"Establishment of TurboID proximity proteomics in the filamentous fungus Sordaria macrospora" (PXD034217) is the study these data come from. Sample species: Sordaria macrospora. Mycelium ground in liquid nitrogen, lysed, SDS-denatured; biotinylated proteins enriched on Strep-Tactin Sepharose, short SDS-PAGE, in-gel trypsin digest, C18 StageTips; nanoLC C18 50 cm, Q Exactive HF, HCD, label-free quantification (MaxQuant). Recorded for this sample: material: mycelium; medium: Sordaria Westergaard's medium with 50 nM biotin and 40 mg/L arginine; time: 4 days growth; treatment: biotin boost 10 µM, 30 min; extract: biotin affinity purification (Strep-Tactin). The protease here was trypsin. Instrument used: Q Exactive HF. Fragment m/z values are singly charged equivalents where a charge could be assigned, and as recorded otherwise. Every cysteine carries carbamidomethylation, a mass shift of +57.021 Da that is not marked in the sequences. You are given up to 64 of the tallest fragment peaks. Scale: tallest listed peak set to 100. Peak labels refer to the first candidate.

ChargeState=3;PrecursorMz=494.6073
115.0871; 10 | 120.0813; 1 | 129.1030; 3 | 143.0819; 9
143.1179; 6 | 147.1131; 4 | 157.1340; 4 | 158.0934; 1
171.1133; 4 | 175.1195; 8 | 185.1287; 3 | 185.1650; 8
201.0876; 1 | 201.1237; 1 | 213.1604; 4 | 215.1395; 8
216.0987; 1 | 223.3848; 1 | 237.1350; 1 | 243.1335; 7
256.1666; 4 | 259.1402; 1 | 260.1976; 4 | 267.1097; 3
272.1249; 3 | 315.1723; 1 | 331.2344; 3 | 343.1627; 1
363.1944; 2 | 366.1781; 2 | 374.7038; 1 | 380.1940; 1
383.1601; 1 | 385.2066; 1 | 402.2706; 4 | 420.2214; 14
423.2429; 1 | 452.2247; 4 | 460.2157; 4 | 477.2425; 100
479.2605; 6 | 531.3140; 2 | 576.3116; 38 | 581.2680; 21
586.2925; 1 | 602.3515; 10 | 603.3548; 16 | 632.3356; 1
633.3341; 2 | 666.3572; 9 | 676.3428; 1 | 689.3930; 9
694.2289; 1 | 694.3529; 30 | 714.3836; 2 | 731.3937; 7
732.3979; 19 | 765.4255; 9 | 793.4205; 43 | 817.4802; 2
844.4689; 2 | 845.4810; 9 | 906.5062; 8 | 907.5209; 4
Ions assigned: 158.0934: y1-NH3, 175.1195: y1, 185.1650: int IV-CO, 213.1604: int IV, 215.1395: int EI-CO, 216.0987: b2, 237.1350: int VH, 243.1335: int EI, 259.1402: y2-NH3, 267.1097: int HE, 366.1781: int VHE, 380.1940: int HEI, 420.2214: y4, 452.2247: b4, 460.2157: y5-NH3, 477.2425: y5, 479.2605: int VHEI, 576.3116: y6, 581.2680: b5, 666.3572: a6, 676.3428: b6-H2O, 689.3930: y7, 694.3529: b6, 765.4255: a7, 793.4205: b7, 906.5062: b8
Candidates, best first:
* SQVHEIVLVGGSTR, 0.99
Mods: none; Formula: C63H108N20O21; Error: +0.2 ppm; Matched intensity: 69%; Bonds covered: 9 of 13; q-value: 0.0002; Protein: Heat shock protein 70 (SMACR_08900, A0A8S8ZGZ7); Residues: 327-340; Species: Sordaria macrospora; Order not fixed by the main ion series: S1-Q2, V3-H4, G11-T13